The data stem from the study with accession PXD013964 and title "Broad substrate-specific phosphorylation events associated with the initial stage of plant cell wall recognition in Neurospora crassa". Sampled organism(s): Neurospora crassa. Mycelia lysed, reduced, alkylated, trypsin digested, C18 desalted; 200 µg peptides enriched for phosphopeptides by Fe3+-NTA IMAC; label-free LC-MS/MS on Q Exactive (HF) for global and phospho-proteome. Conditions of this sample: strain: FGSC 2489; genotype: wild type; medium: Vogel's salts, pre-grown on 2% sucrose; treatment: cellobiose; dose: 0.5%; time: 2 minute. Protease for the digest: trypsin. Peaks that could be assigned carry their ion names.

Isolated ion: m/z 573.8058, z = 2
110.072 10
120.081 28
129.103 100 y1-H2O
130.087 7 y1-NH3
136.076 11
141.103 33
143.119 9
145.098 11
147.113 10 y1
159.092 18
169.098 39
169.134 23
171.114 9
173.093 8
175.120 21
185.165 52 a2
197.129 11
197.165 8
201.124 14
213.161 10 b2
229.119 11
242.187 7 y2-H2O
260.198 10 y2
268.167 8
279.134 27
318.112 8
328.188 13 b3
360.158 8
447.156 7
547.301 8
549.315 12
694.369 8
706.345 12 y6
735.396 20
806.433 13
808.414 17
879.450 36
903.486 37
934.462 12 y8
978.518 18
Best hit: VIDIMADELK [firm]
PTMs: none; Molecular formula: C50H87N11O17S; Theoretical neutral mass: 1145.6002 Da; Bonds covered: 5 of 9; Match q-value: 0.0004; Protein's organism: Neurospora crassa; Observed mass: 1145.597 Da; Order not fixed by the main ion series: V1-I2, M5-E8